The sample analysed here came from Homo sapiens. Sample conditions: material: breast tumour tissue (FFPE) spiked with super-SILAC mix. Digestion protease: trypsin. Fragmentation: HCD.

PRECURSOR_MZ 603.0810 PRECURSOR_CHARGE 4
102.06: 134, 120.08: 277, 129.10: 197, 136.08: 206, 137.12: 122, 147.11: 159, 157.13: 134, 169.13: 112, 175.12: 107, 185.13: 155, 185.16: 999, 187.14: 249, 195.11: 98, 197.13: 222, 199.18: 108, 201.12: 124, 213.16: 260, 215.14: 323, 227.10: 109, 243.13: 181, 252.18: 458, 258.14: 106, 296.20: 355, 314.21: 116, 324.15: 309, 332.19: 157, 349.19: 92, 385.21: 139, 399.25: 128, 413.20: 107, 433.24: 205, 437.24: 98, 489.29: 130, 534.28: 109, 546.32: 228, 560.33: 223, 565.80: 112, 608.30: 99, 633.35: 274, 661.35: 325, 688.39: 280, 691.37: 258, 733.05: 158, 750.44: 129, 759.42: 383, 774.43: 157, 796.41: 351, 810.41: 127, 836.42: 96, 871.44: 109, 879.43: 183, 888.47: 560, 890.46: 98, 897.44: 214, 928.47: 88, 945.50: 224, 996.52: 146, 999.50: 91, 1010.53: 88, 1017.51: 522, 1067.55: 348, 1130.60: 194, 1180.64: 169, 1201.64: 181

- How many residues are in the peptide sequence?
  21 residues.

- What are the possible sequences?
  1. VIENPREALSVALEEAQAWRK [confident, 99%]

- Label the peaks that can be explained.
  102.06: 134 imm. E, 120.08: 277 ?, 129.10: 197 y1-H2O, 136.08: 206 ?, 137.12: 122 ?, 147.11: 159 y1, 157.13: 134 ?, 169.13: 112 ?, 175.12: 107 ?, 185.13: 155 ?, 185.16: 999 a2, 187.14: 249 ?, 195.11: 98 ?, 197.13: 222 ?, 199.18: 108 ?, 201.12: 124 ?, 213.16: 260 b2, 215.14: 323 ?, 227.10: 109 ?, 243.13: 181 ?, 252.18: 458 ?, 258.14: 106 int. SVA, 296.20: 355 ?, 314.21: 116 a3, 324.15: 309 ?, 332.19: 157 ?, 349.19: 92 ?, 385.21: 139 ?, 399.25: 128 ?, 413.20: 107 ?, 433.24: 205 ?, 437.24: 98 ?, 489.29: 130 y3, 534.28: 109 ?, 546.32: 228 ?, 560.33: 223 y4, 565.80: 112 y9²⁺, 608.30: 99 ?, 633.35: 274 ?, 661.35: 325 ?, 688.39: 280 y5, 691.37: 258 ?, 733.05: 158 y19³⁺, 750.44: 129 ?, 759.42: 383 y6, 774.43: 157 ?, 796.41: 351 ?, 810.41: 127 ?, 836.42: 96 ?, 871.44: 109 y7-NH3, 879.43: 183 ?, 888.47: 560 y7, 890.46: 98 ?, 897.44: 214 ?, 928.47: 88 ?, 945.50: 224 ?, 996.52: 146 ?, 999.50: 91 y8-H2O, 1010.53: 88 ?, 1017.51: 522 y8, 1067.55: 348 ?, 1130.60: 194 y9, 1180.64: 169 ?, 1201.64: 181 y10

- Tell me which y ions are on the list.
  y1, y3, y4, y5, y6, y7, y8, y9, y10 and y19.

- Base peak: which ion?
  You are looking at a2 at m/z 185.16, which corresponds to the first 2 residues (VI), charge 1+, minus CO.

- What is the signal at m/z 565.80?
  m/z 565.80 is due to y9²⁺, that is, the last 9 residues (LEEAQAWRK), charge 2+.

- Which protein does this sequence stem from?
  Growth factor receptor-bound protein 7 (GRB7, Q14451), residues 384 to 404.